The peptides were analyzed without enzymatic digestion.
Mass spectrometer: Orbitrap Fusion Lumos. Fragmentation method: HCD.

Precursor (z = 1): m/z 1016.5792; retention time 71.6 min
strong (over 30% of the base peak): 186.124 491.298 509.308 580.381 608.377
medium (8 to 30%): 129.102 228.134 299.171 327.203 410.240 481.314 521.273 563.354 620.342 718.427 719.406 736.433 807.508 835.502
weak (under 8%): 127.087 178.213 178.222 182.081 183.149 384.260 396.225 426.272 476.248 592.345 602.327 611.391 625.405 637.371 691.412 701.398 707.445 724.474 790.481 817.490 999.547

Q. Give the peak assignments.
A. 182.08: y1 | 410.24: b4 | 509.31: b5 | 608.38: b6 | 736.43: b7 | 835.50: b8 | 491.30: b5-H2O | 718.43: b7-H2O | 719.41: b7-NH3 | 817.49: b8-H2O | 481.31: a5 | 580.38: a6 | 807.51: a8 | 999.55: parent-NH3 | 186.12: int GK | 228.13: int VQ | 327.20: int VVQ | 384.26: int GKVV | 426.27: int VVQV

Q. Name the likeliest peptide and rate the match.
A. (pyro)-QIGKVVQVY - 99%

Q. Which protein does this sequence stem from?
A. Ribosomal protein uL24-like (RPL26L1, Q9UNX3), residues 66 to 74 (shared; other genes: 1).